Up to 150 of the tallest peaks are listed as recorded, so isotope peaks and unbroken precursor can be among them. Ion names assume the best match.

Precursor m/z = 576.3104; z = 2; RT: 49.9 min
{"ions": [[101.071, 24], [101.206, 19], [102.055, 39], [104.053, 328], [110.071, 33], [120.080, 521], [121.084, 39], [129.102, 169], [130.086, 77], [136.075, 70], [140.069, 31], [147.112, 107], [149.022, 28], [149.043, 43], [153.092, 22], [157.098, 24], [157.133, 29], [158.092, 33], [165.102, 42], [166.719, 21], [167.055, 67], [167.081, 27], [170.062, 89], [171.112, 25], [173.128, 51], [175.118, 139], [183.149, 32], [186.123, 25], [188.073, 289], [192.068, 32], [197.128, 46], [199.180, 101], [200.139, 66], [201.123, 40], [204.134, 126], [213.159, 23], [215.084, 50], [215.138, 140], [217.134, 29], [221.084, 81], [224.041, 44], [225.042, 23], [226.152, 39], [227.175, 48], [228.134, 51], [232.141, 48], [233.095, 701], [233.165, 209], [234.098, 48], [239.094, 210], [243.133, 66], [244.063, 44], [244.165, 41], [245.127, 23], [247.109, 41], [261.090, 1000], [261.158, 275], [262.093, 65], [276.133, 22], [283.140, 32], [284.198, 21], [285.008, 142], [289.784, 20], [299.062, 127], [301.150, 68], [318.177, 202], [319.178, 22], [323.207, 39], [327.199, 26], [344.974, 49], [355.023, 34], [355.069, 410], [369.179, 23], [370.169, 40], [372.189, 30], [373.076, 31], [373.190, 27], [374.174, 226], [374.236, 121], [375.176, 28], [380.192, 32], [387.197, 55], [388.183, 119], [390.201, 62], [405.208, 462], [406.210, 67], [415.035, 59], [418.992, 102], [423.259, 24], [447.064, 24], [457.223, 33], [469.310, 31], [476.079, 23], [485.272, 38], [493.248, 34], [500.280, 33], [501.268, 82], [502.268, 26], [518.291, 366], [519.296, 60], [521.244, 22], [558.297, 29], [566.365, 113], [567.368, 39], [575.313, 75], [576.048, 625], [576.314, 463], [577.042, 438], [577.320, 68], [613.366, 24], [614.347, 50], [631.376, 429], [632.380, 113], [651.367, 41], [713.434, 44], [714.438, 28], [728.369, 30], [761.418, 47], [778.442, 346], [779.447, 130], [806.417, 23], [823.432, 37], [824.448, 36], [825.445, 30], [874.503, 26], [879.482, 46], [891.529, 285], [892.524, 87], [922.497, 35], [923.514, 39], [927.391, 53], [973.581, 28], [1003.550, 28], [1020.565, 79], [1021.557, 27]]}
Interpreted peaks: 147.112: y1, 204.134: y2, 318.177: y3, 405.208: y4, 518.291: y5, 631.376: y6, 778.442: y7, 891.529: y8, 1020.565: y9, 261.090: b2, 374.174: b3, 521.244: b4, 129.102: y1-18, 130.086: y1-17, 186.123: y2-18, 301.150: y3-17, 387.197: y4-18, 388.183: y4-17, 500.280: y5-18, 501.268: y5-17, 613.366: y6-18, 614.347: y6-17, 761.418: y7-17, 874.503: y8-17, 1003.550: y9-17, 233.095: a2, 493.248: a4, 173.128: int(LS-28), 199.180: int(LL-28), 201.123: int(LS), 215.138: int(EL-28), 227.175: int(LL), 233.165: int(LF-28), 243.133: int(EL), 261.158: int(LF), 372.189: int(LSNG), 390.201: int(ELF), 102.055: imm(E), 104.053: imm(M), 120.080: imm(F), 121.084: imm(F) isotope, 234.098: a2 isotope, 262.093: b2 isotope, 319.178: y3 isotope, 375.176: b3 isotope, 406.210: y4 isotope, 502.268: y5-17 isotope, 519.296: y5 isotope, 632.380: y6 isotope, 779.447: y7 isotope
Best hit: MELFLLSNGK
Confidence in the match: 99%
Modifications: none; Precursor mass error: +0.5 ppm; Cleavages seen: 9 of 9; Measured neutral mass: 1150.606 Da

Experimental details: Cleaved with trypsin. Mass spectrometer: Q Exactive HF.